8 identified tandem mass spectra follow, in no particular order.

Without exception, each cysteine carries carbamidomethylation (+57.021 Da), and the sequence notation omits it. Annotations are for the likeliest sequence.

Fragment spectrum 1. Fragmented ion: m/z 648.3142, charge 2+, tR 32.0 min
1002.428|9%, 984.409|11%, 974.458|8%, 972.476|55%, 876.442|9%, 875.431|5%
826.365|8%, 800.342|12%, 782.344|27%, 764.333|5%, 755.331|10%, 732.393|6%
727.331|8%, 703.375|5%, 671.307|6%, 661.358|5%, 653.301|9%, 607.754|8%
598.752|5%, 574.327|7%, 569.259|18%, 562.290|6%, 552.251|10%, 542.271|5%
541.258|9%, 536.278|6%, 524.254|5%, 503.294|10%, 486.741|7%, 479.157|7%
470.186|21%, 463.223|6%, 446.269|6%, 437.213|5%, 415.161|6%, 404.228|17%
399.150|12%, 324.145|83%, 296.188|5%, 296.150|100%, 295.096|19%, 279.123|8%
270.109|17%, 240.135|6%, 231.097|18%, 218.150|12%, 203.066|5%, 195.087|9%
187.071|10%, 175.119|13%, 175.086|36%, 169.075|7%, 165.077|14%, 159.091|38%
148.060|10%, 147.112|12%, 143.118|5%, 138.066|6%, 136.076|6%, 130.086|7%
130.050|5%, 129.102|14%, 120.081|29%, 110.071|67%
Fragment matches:
147.112,y1
218.150,y2
404.228,y3
503.294,y4
703.375,y6
875.431,y8
972.476,y9
486.741,y9^2
324.145,b2
129.102,y1-18
130.086,y1-17
296.150,a2
270.109,internal-PGD
399.150,internal-PGDE
470.186,internal-PGDEA
569.259,internal-PGDEAV
110.071,imm(H)
159.091,imm(W)
Candidate: HWPGDEAVWAK (0.99)
Mods: none; Bond coverage: 7 of 10

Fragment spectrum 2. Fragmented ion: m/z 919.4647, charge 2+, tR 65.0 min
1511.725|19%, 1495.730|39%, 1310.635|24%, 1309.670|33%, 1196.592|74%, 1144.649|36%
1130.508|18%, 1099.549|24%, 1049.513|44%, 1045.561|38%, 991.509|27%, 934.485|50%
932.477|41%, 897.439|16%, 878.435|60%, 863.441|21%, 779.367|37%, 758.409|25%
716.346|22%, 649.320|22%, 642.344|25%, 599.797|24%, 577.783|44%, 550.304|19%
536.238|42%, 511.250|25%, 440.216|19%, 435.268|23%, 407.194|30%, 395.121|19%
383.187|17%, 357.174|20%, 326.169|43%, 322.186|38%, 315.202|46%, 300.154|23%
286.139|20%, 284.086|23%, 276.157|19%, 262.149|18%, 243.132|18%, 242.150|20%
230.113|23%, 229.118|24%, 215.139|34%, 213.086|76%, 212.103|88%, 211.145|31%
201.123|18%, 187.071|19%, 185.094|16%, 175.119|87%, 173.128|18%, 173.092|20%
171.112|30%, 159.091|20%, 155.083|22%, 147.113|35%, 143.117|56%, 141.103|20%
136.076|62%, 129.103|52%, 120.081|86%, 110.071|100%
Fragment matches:
147.113,y1
276.157,y2
407.194,y3
536.238,y4
649.320,y5
863.441,y7
934.485,y8
1049.513,y9
1196.592,y10
1309.670,y11
1495.730,y13
173.092,b2
230.113,b3
642.344,b7
129.103,y1-18
155.083,b2-18
212.103,b3-18
440.216,b5-18
511.250,b6-18
286.139,internal-GID
300.154,internal-IDA
357.174,internal-GIDA
120.081,imm(F)
Candidate: ATGIDALFDATLIEMEK (0.99)
Mods: none; Bond coverage: 13 of 16

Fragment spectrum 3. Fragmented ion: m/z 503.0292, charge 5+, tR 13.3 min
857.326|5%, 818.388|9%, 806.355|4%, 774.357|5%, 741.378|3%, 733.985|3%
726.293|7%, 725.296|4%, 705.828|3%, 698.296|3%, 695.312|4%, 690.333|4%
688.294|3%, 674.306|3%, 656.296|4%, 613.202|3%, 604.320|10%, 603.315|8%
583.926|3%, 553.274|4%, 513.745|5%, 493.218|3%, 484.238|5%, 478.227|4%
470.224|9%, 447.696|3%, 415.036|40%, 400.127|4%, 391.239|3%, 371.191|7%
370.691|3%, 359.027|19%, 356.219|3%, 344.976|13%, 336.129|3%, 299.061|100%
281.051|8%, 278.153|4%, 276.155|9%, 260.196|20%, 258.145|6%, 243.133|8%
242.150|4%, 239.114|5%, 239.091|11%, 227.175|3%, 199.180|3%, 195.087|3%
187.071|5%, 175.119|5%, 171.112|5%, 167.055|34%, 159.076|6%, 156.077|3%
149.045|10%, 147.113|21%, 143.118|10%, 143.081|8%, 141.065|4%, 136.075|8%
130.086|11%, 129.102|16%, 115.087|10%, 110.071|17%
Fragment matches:
175.119,y1
553.274,y4
690.333,y5
818.388,y7
478.227,y8^2
513.745,y9^2
688.294,y12^2
806.355,y14^2
695.312,y18^3
143.081,b2
242.150,b3
656.296,y12-64^2
774.357,y14-64^2
115.087,a2
110.071,imm(H)
136.075,imm(Y)
Candidate: AAVADAYTHHVSM(+15.99)DAHGAHQSYR (0.99)
Mods: oxidation on M13; Bond coverage: 11 of 22

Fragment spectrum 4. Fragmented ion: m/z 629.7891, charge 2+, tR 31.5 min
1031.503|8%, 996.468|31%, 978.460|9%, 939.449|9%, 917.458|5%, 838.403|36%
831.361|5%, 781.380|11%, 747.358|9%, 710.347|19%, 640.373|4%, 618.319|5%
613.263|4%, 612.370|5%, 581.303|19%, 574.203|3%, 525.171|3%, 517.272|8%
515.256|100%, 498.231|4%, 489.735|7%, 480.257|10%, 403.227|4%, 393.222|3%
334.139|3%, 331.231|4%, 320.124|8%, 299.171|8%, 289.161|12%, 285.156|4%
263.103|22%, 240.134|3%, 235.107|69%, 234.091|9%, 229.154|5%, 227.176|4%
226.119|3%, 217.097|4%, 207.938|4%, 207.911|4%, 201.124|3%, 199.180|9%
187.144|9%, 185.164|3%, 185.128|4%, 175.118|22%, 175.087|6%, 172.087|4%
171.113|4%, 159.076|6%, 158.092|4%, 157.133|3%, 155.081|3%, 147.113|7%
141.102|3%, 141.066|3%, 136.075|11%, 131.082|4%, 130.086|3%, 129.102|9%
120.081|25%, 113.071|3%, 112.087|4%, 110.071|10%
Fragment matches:
175.118,y1
393.222,y3
480.257,y4
581.303,y5
710.347,y6
781.380,y7
838.403,y8
939.449,y9
996.468,y10
263.103,b2
320.124,b3
158.092,y1-17
978.460,y10-18
489.735,y10-18^2
235.107,a2
131.082,internal-GT-28
141.066,internal-GT-18
159.076,internal-GT
112.087,imm(R-17)
120.081,imm(F)
Candidate: DFGTGAETSFAR (0.99)
Mods: none; Bond coverage: 9 of 11

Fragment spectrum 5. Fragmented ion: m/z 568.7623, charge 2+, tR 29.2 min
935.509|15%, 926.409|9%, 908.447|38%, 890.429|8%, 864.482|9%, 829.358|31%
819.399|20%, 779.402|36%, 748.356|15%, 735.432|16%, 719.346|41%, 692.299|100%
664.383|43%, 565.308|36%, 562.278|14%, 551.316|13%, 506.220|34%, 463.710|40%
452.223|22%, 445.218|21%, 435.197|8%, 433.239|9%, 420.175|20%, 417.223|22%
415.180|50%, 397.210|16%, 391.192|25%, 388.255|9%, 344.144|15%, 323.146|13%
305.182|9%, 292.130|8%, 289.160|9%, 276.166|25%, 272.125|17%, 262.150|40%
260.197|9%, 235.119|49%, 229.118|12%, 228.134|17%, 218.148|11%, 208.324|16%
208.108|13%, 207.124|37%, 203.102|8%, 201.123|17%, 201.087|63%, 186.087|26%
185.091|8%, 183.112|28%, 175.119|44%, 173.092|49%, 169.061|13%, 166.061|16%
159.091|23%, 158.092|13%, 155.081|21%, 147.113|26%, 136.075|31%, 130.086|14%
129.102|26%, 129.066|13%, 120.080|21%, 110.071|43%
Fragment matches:
175.119,y1
262.150,y2
391.192,y3
506.220,y4
692.299,y5
829.358,y6
415.180,y6^2
926.409,y7
463.710,y7^2
445.218,b4
158.092,y1-17
183.112,a2
417.223,a4
110.071,imm(H)
159.091,imm(W)
Candidate: (-17.03)-QVPHWDESR (0.99)
Mods: cyclisation to pyroglutamate on the N-terminus; Bond coverage: 7 of 8

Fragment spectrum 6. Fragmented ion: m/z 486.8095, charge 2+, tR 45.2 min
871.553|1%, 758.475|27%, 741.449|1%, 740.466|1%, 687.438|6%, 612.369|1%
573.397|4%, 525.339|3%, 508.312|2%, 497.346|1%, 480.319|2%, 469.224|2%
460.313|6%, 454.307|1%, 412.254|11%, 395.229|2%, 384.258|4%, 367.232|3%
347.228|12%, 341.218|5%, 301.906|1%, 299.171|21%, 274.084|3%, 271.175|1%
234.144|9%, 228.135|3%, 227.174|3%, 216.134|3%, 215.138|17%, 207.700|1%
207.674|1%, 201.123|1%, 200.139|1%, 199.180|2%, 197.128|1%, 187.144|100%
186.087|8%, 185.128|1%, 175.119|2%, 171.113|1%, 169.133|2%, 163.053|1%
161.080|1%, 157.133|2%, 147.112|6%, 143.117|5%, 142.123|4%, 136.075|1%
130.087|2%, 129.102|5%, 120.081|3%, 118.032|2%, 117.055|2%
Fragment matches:
147.112,y1
234.144,y2
347.228,y3
460.313,y4
573.397,y5
687.438,y6
758.475,y7
871.553,y8
215.138,b2
129.102,y1-18
130.087,y1-17
216.134,y2-18
740.466,y7-18
741.449,y7-17
197.128,b2-18
187.144,a2
157.133,internal-LA-28
185.128,internal-LA
186.087,internal-AN
199.180,internal-LL-28
200.139,internal-NL-28
201.123,internal-LS
227.174,internal-LL
228.135,internal-NL
299.171,internal-LAN
341.218,internal-NLL
412.254,internal-LANL
Candidate: TLANLLLSK (0.99)
Mods: none; Bond coverage: 8 of 8

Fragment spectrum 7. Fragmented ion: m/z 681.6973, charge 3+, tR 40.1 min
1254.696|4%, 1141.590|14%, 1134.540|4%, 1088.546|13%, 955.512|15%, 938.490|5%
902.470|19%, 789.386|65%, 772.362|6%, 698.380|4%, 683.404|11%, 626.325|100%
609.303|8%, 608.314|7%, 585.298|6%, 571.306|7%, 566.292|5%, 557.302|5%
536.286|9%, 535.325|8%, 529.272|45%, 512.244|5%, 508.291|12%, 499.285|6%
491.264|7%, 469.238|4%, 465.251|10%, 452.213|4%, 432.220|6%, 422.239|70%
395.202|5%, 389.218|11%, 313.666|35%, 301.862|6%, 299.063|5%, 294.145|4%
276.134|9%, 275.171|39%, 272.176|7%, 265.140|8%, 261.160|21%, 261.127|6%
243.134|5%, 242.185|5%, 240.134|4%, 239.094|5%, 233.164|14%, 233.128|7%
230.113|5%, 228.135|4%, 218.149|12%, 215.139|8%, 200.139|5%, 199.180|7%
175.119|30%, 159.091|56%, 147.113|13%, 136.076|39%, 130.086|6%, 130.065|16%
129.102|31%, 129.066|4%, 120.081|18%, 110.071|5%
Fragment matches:
175.119,y1
432.220,y4
529.272,y5
265.140,y5^2
626.325,y6
313.666,y6^2
789.386,y7
395.202,y7^2
902.470,y8
1088.546,y9
242.185,b2
499.285,b4
955.512,b8
1141.590,b9
571.306,b9^2
512.244,y5-17
608.314,y6-18
609.303,y6-17
772.362,y7-17
938.490,b8-17
200.139,internal-IN-28
215.139,internal-EI-28
228.135,internal-IN
230.113,internal-TQ
240.134,internal-PAA
243.134,internal-EI
452.213,internal-PPAAD
136.076,imm(Y)
159.091,imm(W)
Candidate: IKQEINTQWIYPPAADR (0.99)
Mods: none; Bond coverage: 9 of 16

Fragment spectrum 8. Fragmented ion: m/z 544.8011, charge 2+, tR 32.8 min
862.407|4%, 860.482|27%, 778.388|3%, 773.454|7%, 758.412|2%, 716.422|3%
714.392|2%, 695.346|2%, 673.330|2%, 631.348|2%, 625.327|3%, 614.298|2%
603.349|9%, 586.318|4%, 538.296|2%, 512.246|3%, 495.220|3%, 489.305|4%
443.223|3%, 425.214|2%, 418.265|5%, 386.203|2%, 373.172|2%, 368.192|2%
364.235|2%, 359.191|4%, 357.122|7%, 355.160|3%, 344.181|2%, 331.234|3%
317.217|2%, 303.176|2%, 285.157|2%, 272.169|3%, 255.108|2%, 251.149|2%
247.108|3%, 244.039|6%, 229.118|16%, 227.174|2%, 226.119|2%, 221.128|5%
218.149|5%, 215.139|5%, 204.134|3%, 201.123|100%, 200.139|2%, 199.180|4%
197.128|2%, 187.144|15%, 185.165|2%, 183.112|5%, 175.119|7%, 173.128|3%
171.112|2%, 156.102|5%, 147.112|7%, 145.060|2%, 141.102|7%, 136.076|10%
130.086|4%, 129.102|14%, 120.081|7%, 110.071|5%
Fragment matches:
147.112,y1
218.149,y2
331.234,y3
418.265,y4
489.305,y5
603.349,y6
716.422,y7
773.454,y8
860.482,y9
229.118,b2
373.172,b4
129.102,y1-18
130.086,y1-17
200.139,y2-18
586.318,y6-17
355.160,b4-18
201.123,a2
145.060,internal-SG
171.112,internal-GL
285.157,internal-GLN
386.203,internal-LNAS
Candidate: DISGLNASIAK (0.99)
Mods: none; Bond coverage: 9 of 10

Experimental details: Protein digestion was performed with trypsin. Spectra from Q Exactive, fragmentation method HCD.